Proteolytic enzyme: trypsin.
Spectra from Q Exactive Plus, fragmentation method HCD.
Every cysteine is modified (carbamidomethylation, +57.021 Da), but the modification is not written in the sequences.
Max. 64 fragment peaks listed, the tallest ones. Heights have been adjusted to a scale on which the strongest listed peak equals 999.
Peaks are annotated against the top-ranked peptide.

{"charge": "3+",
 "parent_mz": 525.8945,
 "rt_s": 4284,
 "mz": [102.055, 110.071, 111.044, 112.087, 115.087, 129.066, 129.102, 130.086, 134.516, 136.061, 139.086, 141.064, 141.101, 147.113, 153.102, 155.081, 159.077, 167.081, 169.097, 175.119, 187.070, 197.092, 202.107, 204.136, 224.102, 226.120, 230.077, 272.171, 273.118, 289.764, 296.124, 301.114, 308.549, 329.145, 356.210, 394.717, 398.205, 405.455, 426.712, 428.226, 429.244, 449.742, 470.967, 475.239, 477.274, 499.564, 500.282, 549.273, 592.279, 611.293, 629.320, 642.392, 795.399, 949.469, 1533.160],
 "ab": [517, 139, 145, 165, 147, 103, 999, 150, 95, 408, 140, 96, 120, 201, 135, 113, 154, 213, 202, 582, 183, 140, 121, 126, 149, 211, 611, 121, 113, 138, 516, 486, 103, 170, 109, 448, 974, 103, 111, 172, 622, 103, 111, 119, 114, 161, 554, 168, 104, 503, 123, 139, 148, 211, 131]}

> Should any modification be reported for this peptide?
Yes (phosphorylation on S8).

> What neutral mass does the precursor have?
Neutral mass: 1574.662 Da; formula: (m/z − 1.00728) × 3.

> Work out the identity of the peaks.
102.055 is imm. E, 129.102 is y1-H2O, 130.086 is y1-NH3, 147.113 is y1, 197.092 is b2-NH3, 204.136 is y2, 301.114 is internal-NDA, 329.145 is b3, 398.205 is y8-H3PO4++, 426.712 is y9-H3PO4++, 429.244 is y4, 475.239 is y10-H3PO4++, 500.282 is y5, 629.320 is y6, 795.399 is y8-H3PO4, 949.469 is y10-H3PO4

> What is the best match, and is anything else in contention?
VNDAEPGS[Phospho]PEAPQGK (prob. 0.99)

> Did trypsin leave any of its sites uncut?
It has none.

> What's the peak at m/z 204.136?
Assignment for m/z 204.136: y2, i.e. the last 2 residues (GK), charge 1+.

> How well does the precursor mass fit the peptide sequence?
Expected m/z 525.8944; deviation +0.2 ppm.

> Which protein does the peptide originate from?
ATP-dependent RNA helicase DDX51 (DDX51, Q8N8A6), residues 76 to 90.